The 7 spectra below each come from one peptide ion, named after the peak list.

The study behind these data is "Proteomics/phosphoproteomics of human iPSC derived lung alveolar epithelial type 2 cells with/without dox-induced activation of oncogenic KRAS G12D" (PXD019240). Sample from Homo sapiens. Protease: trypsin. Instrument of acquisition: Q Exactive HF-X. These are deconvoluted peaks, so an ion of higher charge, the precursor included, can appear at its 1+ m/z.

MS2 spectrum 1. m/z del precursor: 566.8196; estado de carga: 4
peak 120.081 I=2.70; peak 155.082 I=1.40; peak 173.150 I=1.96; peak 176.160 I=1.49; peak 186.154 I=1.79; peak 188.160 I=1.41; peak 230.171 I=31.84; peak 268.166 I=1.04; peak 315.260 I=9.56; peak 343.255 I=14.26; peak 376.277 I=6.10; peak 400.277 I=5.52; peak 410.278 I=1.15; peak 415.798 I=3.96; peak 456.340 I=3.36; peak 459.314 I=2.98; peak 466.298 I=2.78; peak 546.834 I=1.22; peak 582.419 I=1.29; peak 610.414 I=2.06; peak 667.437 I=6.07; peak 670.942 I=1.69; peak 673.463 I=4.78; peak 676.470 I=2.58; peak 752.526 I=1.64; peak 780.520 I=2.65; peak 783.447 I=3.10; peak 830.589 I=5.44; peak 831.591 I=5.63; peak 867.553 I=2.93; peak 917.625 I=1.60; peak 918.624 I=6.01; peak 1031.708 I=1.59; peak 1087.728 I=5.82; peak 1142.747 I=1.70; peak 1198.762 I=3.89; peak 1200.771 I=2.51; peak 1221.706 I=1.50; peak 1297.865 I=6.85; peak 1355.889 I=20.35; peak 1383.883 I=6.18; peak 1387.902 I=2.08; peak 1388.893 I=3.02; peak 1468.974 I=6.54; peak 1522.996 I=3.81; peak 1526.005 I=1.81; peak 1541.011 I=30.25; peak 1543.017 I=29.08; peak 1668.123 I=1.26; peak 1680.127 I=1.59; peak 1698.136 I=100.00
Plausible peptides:
* (+229.16)-LLPDDPYEK(+229.16)AC(+57.02)QK(+229.16): 90%
Peak identities:
230.171  cleaved tag
343.255  b1
315.260  a1
376.277  y1
456.340  b2
783.447  b5
1221.706  y6
546.834  y5 2+

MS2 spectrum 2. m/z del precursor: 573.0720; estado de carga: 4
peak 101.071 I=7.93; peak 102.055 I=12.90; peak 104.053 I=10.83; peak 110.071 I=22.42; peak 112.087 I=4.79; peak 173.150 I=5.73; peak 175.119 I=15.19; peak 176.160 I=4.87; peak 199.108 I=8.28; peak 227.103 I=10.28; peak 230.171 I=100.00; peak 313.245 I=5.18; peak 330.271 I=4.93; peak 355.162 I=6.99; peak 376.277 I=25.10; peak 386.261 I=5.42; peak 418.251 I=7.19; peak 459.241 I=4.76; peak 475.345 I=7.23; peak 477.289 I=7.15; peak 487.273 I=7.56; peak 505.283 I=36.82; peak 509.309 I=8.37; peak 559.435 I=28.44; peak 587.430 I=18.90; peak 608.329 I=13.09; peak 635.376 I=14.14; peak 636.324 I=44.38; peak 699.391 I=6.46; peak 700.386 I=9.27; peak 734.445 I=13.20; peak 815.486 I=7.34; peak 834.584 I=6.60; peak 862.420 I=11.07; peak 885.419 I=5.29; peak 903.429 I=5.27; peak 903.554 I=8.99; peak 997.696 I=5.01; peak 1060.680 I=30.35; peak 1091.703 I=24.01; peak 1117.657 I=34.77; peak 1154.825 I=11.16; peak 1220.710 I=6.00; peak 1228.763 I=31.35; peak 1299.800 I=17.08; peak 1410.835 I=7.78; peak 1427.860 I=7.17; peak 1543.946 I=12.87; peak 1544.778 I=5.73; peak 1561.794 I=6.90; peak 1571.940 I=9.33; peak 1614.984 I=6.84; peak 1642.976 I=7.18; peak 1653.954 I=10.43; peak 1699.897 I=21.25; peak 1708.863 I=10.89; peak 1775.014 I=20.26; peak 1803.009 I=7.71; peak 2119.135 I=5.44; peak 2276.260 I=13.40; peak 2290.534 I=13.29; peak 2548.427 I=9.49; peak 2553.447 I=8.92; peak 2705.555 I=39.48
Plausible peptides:
* (+229.16)-TSSMPEQAHK(+229.16)VC(+57.02)VK(+229.16): 99%
Peak identities:
230.171  cleaved tag
636.324  b4
505.283  b3
1228.763  y6
376.277  y1
1091.703  y5
110.071  immonium H
1299.800  y7
635.376  y3
734.445  y4
608.329  a4
102.055  immonium E
862.420  b6
104.053  immonium M
1653.954  y10
101.071  immonium Q
1410.835  y8-NH3
487.273  b3-H2O
475.345  y2
418.251  b2
1427.860  y8
477.289  a3
355.162  internal-PEQ

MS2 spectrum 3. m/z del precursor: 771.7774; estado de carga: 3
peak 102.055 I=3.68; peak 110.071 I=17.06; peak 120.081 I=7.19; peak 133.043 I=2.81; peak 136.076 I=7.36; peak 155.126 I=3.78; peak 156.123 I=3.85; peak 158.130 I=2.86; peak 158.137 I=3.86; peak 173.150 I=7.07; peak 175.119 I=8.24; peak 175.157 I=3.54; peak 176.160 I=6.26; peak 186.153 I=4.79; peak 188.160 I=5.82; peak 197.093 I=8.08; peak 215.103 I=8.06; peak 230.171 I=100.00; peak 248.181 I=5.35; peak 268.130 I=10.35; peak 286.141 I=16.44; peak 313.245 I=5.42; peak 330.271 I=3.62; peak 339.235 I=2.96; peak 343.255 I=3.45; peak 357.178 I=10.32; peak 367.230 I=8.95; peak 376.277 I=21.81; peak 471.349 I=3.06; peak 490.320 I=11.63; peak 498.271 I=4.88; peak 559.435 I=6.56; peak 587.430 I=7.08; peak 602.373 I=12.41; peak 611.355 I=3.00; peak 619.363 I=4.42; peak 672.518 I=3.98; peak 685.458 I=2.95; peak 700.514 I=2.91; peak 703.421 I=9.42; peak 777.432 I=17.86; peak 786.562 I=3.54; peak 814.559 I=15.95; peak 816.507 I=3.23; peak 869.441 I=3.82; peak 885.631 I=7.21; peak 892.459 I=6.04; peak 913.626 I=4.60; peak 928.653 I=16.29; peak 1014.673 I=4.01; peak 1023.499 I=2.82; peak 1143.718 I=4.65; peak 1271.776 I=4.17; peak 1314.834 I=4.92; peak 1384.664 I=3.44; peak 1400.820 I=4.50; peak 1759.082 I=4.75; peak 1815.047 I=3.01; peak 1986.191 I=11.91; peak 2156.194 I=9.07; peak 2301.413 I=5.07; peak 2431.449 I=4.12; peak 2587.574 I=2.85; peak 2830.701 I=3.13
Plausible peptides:
* (+42.01)-ATAAYEQLK(+229.16)LHITPEK(+229.16): 90%
Peak identities:
230.171  cleaved tag
376.277  y1
110.071  immonium H
286.141  b3
602.373  y3
268.130  b3-H2O
357.178  b4
703.421  y4
197.093  b2-H2O
215.103  b2
136.076  immonium Y
102.055  immonium E
816.507  y5

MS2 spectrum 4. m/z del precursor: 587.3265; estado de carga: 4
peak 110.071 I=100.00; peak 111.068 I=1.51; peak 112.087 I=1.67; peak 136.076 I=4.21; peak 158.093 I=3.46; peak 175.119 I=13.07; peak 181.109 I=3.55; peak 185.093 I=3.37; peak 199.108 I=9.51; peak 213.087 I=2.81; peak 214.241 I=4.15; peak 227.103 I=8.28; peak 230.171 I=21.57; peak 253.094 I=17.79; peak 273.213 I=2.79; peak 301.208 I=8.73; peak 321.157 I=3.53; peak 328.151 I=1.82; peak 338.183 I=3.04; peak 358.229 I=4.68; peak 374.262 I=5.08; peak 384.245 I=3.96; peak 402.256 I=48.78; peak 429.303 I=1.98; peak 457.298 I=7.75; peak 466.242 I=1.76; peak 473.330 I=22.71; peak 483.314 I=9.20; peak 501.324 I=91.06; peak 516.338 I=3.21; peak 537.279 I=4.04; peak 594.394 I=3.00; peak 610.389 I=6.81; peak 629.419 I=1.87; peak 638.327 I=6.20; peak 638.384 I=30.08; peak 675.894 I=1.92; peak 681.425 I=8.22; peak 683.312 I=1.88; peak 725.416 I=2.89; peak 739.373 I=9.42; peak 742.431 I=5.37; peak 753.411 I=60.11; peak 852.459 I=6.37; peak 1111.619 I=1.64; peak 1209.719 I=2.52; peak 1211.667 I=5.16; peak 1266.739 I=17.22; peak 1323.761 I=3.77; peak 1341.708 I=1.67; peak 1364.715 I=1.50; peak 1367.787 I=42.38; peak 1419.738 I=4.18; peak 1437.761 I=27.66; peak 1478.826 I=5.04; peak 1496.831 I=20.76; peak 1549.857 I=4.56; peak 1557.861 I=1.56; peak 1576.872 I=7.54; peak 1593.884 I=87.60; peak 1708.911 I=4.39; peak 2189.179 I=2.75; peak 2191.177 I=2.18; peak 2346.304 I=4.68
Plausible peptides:
* (+229.16)-ATVHDPETGK(+229.16)LTTAQYR: 99%
Peak identities:
110.071  immonium H
501.324  b3
1593.884  y12
753.411  b5
402.256  b2
1367.787  y10
638.384  b4
473.330  a3
230.171  cleaved tag
1496.831  y11
253.094  internal-HD
1266.739  y9
175.119  y1
199.108  internal-PE-CO
739.373  y6
483.314  b3-H2O
301.208  b1
227.103  internal-PE
610.389  a4
852.459  y7
638.327  y5
742.431  internal-PETGK(+229.16)
374.262  a2
1478.826  y11-H2O
1708.911  y13
136.076  immonium Y
537.279  y4
384.245  b2-H2O
321.157  y2-NH3
158.093  y1-NH3
185.093  internal-DP-CO
516.338  internal-TGK(+229.16)
338.183  y2
725.416  a5
213.087  internal-DP
273.213  a1
1209.719  y8
629.419  internal-TGK(+229.16)L
328.151  internal-PET
466.242  y3
112.087  immonium R-NH3

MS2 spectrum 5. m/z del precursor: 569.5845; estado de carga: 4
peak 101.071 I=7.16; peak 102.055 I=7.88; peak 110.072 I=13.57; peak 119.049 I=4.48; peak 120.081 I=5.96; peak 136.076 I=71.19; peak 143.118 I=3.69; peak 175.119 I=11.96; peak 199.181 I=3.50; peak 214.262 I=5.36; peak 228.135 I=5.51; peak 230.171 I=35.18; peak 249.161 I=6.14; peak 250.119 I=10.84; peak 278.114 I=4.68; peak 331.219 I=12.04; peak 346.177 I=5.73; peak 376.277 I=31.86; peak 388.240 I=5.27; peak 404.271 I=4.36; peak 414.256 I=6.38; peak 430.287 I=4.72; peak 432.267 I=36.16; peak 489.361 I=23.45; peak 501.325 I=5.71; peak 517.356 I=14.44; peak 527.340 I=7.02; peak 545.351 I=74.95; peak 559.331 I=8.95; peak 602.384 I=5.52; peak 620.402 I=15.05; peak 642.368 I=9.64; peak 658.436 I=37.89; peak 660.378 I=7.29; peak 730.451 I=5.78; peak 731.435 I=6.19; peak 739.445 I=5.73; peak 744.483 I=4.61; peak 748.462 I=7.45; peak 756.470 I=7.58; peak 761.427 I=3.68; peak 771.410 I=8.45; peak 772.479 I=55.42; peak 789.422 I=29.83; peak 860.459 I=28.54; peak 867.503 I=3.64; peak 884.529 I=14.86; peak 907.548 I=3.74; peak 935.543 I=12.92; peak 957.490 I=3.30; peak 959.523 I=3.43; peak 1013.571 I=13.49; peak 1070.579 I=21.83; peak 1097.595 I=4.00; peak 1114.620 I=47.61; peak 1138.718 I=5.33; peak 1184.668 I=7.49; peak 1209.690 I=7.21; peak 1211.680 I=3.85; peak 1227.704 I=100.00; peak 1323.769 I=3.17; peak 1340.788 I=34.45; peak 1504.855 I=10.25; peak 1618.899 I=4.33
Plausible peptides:
* (+229.16)-TTLLNYILTEQHSK(+229.16)R: 99%
Peak identities:
1227.704  y8
545.351  b3
136.076  immonium Y
772.479  b5
1114.620  y7
658.436  b4
432.267  b2
230.171  cleaved tag
1340.788  y9
884.529  y5
517.356  a3
110.072  immonium H
1013.571  y6
935.543  b6
331.219  b1
175.119  y1
250.119  internal-NY-CO
102.055  immonium E
756.470  y4
1209.690  y8-H2O
101.071  immonium Q
527.340  b3-H2O
414.256  b2-H2O
739.445  y4-NH3
602.384  y3-NH3
228.135  internal-LN
278.114  internal-NY
744.483  a5
404.271  a2
1097.595  y7-NH3
907.548  a6
867.503  y5-NH3
1323.769  y9-NH3

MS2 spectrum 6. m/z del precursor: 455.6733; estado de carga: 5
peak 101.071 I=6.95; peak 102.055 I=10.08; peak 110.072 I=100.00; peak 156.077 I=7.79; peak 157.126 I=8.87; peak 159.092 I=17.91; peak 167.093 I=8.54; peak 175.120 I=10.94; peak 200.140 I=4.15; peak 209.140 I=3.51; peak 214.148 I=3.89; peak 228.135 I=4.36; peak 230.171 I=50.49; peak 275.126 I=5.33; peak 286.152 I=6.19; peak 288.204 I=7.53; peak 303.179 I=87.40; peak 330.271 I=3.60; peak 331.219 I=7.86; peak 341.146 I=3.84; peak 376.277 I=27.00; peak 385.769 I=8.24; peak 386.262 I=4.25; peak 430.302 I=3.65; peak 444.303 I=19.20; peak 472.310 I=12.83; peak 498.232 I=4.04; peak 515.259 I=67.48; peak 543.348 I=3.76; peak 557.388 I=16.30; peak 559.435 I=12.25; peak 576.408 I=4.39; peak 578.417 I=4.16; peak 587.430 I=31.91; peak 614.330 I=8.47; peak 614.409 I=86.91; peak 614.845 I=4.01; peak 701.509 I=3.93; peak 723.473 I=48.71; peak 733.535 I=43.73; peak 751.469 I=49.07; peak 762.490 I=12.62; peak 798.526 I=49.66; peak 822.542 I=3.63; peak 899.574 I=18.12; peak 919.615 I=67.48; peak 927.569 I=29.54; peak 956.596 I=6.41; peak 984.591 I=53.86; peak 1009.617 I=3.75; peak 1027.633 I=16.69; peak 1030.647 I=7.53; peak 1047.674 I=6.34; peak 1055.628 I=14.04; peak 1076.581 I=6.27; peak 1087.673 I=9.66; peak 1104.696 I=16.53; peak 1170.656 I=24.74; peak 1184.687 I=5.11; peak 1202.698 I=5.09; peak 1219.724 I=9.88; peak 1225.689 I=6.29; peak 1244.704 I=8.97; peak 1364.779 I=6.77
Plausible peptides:
* (+229.16)-K(+229.16)PNEGADGQWK(+229.16)K(+229.16): 99%
Peak identities:
919.615  y3
984.591  b5
230.171  cleaved tag
798.526  b3
733.535  y2
587.430  b1
927.569  b4
376.277  y1
1170.656  b7
899.574  a4
159.092  immonium W
1027.633  a6
1104.696  y5
1055.628  b6
559.435  a1
102.055  immonium E
1219.724  y6
1087.673  y5-NH3
1030.647  y4-NH3
101.071  immonium Q
956.596  a5
1047.674  y4
1202.698  y6-NH3
341.146  internal-PNE

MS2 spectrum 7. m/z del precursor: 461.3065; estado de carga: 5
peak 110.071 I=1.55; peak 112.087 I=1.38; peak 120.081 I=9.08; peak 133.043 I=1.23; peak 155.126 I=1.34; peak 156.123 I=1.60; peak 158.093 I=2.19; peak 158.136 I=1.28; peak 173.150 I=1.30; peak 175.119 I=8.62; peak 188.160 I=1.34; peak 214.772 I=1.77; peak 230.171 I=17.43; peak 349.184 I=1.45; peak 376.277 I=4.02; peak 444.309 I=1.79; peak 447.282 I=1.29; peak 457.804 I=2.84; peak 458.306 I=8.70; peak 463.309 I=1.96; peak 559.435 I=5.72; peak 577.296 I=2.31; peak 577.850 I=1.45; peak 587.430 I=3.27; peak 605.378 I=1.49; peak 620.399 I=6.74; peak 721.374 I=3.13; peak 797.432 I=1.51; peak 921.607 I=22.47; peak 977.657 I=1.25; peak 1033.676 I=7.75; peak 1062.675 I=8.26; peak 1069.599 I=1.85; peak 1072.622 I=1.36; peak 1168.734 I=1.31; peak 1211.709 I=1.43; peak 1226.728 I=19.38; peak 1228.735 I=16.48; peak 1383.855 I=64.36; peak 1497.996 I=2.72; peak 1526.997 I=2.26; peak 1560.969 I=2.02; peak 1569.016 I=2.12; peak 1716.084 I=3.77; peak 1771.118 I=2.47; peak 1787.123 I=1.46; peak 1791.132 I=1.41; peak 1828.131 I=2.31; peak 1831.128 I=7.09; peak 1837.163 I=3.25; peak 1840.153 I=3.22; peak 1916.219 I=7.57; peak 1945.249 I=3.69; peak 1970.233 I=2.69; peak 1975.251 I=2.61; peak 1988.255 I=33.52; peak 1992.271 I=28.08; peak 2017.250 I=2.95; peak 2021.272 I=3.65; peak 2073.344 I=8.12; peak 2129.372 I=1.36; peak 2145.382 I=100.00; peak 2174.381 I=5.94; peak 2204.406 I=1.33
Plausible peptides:
* (+229.16)-K(+229.16)FSFK(+229.16)K(+229.16)PFK(+229.16): 90%
Peak identities:
230.171  cleaved tag
120.081  immonium F
620.399  y3
559.435  a1
376.277  y1
1716.084  y8
587.430  b1
1569.016  y7
977.657  y4